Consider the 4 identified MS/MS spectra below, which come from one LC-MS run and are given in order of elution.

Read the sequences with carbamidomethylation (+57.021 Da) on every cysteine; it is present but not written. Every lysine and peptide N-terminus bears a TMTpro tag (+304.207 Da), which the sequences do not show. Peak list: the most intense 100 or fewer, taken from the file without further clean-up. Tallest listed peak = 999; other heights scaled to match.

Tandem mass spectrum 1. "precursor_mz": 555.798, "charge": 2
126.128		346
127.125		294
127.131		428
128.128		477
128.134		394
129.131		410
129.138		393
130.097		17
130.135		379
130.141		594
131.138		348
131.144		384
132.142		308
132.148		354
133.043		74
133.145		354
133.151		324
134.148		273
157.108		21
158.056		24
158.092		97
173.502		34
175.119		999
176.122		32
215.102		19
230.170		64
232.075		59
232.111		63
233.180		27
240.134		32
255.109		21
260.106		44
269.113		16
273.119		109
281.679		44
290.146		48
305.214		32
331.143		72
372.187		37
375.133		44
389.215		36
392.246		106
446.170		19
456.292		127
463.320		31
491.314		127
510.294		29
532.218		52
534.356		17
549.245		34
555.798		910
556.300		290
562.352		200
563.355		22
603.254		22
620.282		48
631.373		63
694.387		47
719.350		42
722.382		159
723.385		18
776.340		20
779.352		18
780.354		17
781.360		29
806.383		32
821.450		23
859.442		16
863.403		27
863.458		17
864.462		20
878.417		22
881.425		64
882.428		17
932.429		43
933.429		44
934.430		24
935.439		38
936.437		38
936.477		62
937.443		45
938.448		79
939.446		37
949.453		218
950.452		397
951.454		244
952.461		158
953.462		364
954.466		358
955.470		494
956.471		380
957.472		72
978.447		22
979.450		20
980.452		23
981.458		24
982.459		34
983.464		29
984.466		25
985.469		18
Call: SVACVDR, firm, 99%
Peak labels:
| m/z | ion |
|---|---|
| 126.128 | reporter |
| 127.125 | reporter |
| 127.131 | reporter |
| 128.128 | reporter |
| 128.134 | reporter |
| 129.131 | reporter |
| 129.138 | reporter |
| 130.135 | reporter |
| 130.141 | reporter |
| 131.138 | reporter |
| 131.144 | reporter |
| 132.142 | reporter |
| 132.148 | reporter |
| 133.043 | immonium C(cam) |
| 133.145 | reporter |
| 133.151 | reporter |
| 134.148 | reporter |
| 157.108 | y1-H2O |
| 158.092 | y1-NH3 |
| 175.119 | y1 |
| 176.122 | y1 13C |
| 215.102 | int(VD) |
| 232.075 | int(AC) |
| 232.111 | int(CV-CO) |
| 260.106 | int(CV) |
| 273.119 | y2-NH3 |
| 290.146 | y2 |
| 305.214 | whole tag |
| 331.143 | int(VAC) |
| 372.187 | y3-NH3 |
| 375.133 | int(CVD) |
| 389.215 | y3 |
| 392.246 | b1 |
| 446.170 | int(ACVD) |
| 463.320 | a2 |
| 491.314 | b2 |
| 532.218 | y4-NH3 |
| 534.356 | a3 |
| 549.245 | y4 |
| 555.798 | prec++ |
| 556.300 | prec++ 13C |
| 562.352 | b3 |
| 563.355 | b3 13C |
| 603.254 | y5-NH3 |
| 620.282 | y5 |
| 694.387 | a4 |
| 719.350 | y6 |
| 722.382 | b4 |
| 723.385 | b4 13C |
| 821.450 | b5 |
| 936.477 | b6 |

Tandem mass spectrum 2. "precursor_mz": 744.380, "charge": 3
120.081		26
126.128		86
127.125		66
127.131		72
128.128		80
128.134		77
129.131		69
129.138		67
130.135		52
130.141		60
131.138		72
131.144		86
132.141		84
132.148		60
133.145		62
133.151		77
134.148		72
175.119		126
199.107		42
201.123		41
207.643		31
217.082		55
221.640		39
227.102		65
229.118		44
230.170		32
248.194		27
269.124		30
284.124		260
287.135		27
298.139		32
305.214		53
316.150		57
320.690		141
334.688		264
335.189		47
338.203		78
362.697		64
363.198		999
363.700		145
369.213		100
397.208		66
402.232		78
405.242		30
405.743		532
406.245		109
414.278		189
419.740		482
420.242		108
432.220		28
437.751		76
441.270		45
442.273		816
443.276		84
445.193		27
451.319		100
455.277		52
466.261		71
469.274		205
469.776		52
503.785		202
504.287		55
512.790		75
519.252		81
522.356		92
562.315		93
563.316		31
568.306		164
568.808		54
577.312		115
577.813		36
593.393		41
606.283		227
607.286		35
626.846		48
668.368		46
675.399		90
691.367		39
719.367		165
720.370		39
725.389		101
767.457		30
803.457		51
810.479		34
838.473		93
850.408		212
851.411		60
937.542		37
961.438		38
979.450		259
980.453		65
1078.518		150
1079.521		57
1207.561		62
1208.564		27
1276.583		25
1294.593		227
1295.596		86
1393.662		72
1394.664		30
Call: HPEGIVSEVEMLSSQER, firm, 99%
Peak labels:
| m/z | ion |
|---|---|
| 126.128 | reporter |
| 127.125 | reporter |
| 127.131 | reporter |
| 128.128 | reporter |
| 128.134 | reporter |
| 129.131 | reporter |
| 129.138 | reporter |
| 130.135 | reporter |
| 130.141 | reporter |
| 131.138 | reporter |
| 131.144 | reporter |
| 132.141 | reporter |
| 132.148 | reporter |
| 133.145 | reporter |
| 133.151 | reporter |
| 134.148 | reporter |
| 175.119 | y1 |
| 199.107 | int(PE-CO) |
| 201.123 | int(LS) |
| 217.082 | int(SE) |
| 221.640 | b1++ |
| 227.102 | int(PE) |
| 229.118 | int(EV) |
| 284.124 | int(PEG) |
| 287.135 | y2-NH3 |
| 298.139 | int(VSE-H2O) |
| 305.214 | whole tag |
| 316.150 | int(VSE) |
| 334.688 | b3++ |
| 335.189 | b3++ 13C |
| 363.198 | b4++ |
| 363.700 | b4++ 13C |
| 397.208 | int(PEGI) |
| 414.278 | a1 |
| 419.740 | b5++ |
| 420.242 | b5++ 13C |
| 432.220 | y3 |
| 442.273 | b1 |
| 443.276 | b1 13C |
| 445.193 | int(SEVE) |
| 469.274 | b6++ |
| 469.776 | b6++ 13C |
| 503.785 | b7-H2O++ |
| 504.287 | b7-H2O++ 13C |
| 512.790 | b7++ |
| 519.252 | y4 |
| 568.306 | b8-H2O++ |
| 568.808 | b8-H2O++ 13C |
| 577.312 | b8++ |
| 577.813 | b8++ 13C |
| 606.283 | y5 |
| 607.286 | y5 13C |
| 626.846 | b9++ |
| 668.368 | b3 |
| 691.367 | b10++ |
| 719.367 | y6 |
| 720.370 | y6 13C |
| 725.389 | b4 |
| 810.479 | a5 |
| 838.473 | b5 |
| 850.408 | y7 |
| 851.411 | y7 13C |
| 937.542 | b6 |
| 961.438 | y8-H2O |
| 979.450 | y8 |
| 980.453 | y8 13C |
| 1078.518 | y9 |
| 1079.521 | y9 13C |
| 1207.561 | y10 |
| 1208.564 | y10 13C |
| 1276.583 | y11-H2O |
| 1294.593 | y11 |
| 1295.596 | y11 13C |
| 1393.662 | y12 |
| 1394.664 | y12 13C |

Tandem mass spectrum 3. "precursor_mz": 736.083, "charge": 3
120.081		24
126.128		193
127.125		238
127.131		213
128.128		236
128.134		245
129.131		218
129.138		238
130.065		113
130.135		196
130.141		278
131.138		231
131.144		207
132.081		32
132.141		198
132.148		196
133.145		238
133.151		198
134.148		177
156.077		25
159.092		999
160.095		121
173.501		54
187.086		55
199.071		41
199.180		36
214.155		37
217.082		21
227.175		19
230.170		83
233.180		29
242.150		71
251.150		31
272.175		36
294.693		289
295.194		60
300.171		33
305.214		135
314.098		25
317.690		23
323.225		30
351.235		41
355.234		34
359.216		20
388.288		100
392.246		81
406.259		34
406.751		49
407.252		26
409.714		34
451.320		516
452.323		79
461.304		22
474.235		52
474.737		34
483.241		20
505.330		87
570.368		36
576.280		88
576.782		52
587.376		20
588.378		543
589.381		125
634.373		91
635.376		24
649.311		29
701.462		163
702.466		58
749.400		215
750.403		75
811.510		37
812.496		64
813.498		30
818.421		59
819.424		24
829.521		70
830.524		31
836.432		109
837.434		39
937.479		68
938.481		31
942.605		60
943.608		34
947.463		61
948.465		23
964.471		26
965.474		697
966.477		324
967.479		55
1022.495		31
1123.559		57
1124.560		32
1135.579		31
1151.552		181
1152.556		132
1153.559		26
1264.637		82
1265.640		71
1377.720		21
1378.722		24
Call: SLEDSEWLIQIHK, firm, 99%
Peak labels:
| m/z | ion |
|---|---|
| 126.128 | reporter |
| 127.125 | reporter |
| 127.131 | reporter |
| 128.128 | reporter |
| 128.134 | reporter |
| 129.131 | reporter |
| 129.138 | reporter |
| 130.135 | reporter |
| 130.141 | reporter |
| 131.138 | reporter |
| 131.144 | reporter |
| 132.141 | reporter |
| 132.148 | reporter |
| 133.145 | reporter |
| 133.151 | reporter |
| 134.148 | reporter |
| 159.092 | immonium W |
| 160.095 | immonium W 13C |
| 199.071 | int(SE-H2O) |
| 199.180 | int(LI-CO) |
| 214.155 | int(IQ-CO) |
| 217.082 | int(SE) |
| 227.175 | int(LI) |
| 242.150 | int(IQ) |
| 251.150 | int(IH) |
| 272.175 | int(WL-CO) |
| 294.693 | y2++ |
| 295.194 | y2++ 13C |
| 300.171 | int(WL) |
| 305.214 | whole tag |
| 351.235 | y3++ |
| 355.234 | int(LIQ) |
| 392.246 | b1 |
| 406.751 | y4-NH3++ |
| 407.252 | y4-NH3++ 13C |
| 451.320 | y1 |
| 452.323 | y1 13C |
| 505.330 | b2 |
| 570.368 | y2-H2O |
| 588.378 | y2 |
| 589.381 | y2 13C |
| 634.373 | b3 |
| 635.376 | b3 13C |
| 701.462 | y3 |
| 702.466 | y3 13C |
| 749.400 | b4 |
| 750.403 | b4 13C |
| 811.510 | y4-H2O |
| 812.496 | y4-NH3 |
| 813.498 | y4-NH3 13C |
| 818.421 | b5-H2O |
| 819.424 | b5-H2O 13C |
| 829.521 | y4 |
| 830.524 | y4 13C |
| 836.432 | b5 |
| 837.434 | b5 13C |
| 937.479 | a6 |
| 938.481 | a6 13C |
| 942.605 | y5 |
| 943.608 | y5 13C |
| 947.463 | b6-H2O |
| 948.465 | b6-H2O 13C |
| 965.474 | b6 |
| 966.477 | b6 13C |
| 967.479 | b6 13C2 |
| 1123.559 | a7 |
| 1124.560 | a7 13C |
| 1151.552 | b7 |
| 1152.556 | b7 13C |
| 1153.559 | b7 13C2 |
| 1264.637 | b8 |
| 1265.640 | b8 13C |
| 1377.720 | b9 |
| 1378.722 | b9 13C |

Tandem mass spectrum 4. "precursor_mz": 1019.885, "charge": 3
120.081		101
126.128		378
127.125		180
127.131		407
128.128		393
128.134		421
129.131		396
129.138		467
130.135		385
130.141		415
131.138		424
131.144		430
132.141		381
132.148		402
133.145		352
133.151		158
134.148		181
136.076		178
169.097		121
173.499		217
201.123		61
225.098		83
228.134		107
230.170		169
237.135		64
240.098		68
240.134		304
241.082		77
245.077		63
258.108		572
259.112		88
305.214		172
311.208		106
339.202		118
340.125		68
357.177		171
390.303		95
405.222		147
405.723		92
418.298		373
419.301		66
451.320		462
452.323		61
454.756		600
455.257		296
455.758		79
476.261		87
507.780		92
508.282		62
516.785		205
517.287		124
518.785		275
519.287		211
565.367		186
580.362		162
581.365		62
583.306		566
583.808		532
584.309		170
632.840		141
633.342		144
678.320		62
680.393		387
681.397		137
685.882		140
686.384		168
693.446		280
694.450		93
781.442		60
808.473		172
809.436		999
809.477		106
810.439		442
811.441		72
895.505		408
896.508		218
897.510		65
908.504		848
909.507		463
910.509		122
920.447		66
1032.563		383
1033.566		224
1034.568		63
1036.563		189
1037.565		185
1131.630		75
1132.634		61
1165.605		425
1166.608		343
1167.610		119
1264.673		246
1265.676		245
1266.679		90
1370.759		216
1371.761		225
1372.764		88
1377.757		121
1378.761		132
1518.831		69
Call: LFDEVQEVIYFPAAVHSDLEK, firm, 99%
Peak labels:
| m/z | ion |
|---|---|
| 120.081 | immonium F |
| 126.128 | reporter |
| 127.125 | reporter |
| 127.131 | reporter |
| 128.128 | reporter |
| 128.134 | reporter |
| 129.131 | reporter |
| 129.138 | reporter |
| 130.135 | reporter |
| 130.141 | reporter |
| 131.138 | reporter |
| 131.144 | reporter |
| 132.141 | reporter |
| 132.148 | reporter |
| 133.145 | reporter |
| 133.151 | reporter |
| 134.148 | reporter |
| 136.076 | immonium Y |
| 169.097 | int(PA) |
| 225.098 | int(HS) |
| 228.134 | int(VQ) |
| 237.135 | int(VH) |
| 240.098 | int(QE-H2O) |
| 240.134 | int(PAA) |
| 245.077 | int(DE) |
| 258.108 | int(QE) |
| 259.112 | int(QE) 13C |
| 305.214 | whole tag |
| 339.202 | int(PAAV) |
| 340.125 | int(HSD) |
| 357.177 | int(EVQ) |
| 390.303 | a1 |
| 418.298 | b1 |
| 419.301 | b1 13C |
| 451.320 | y1 |
| 452.323 | y1 13C |
| 476.261 | int(PAAVH) |
| 507.780 | y6-H2O++ |
| 508.282 | y6-H2O++ 13C |
| 516.785 | y6++ |
| 517.287 | y6++ 13C |
| 565.367 | b2 |
| 580.362 | y2 |
| 581.365 | y2 13C |
| 680.393 | b3 |
| 681.397 | b3 13C |
| 685.882 | y10++ |
| 686.384 | y10++ 13C |
| 693.446 | y3 |
| 694.450 | y3 13C |
| 781.442 | a4 |
| 808.473 | y4 |
| 809.436 | b4 |
| 809.477 | y4 13C |
| 810.439 | b4 13C |
| 811.441 | b4 13C2 |
| 895.505 | y5 |
| 896.508 | y5 13C |
| 897.510 | y5 13C2 |
| 908.504 | b5 |
| 909.507 | b5 13C |
| 910.509 | b5 13C2 |
| 1032.563 | y6 |
| 1033.566 | y6 13C |
| 1034.568 | y6 13C2 |
| 1036.563 | b6 |
| 1037.565 | b6 13C |
| 1131.630 | y7 |
| 1132.634 | y7 13C |
| 1165.605 | b7 |
| 1166.608 | b7 13C |
| 1167.610 | b7 13C2 |
| 1264.673 | b8 |
| 1265.676 | b8 13C |
| 1266.679 | b8 13C2 |
| 1370.759 | y10 |
| 1371.761 | y10 13C |
| 1372.764 | y10 13C2 |
| 1377.757 | b9 |
| 1378.761 | b9 13C |

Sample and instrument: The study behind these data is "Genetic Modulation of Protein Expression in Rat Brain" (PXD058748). Source organism: Rattus norvegicus. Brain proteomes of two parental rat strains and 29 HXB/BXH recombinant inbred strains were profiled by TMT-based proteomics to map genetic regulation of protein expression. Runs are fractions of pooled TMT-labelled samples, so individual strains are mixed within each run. Experimental condition: material: whole brain. Cleavage enzyme: trypsin. Instrument: Orbitrap Fusion, HCD.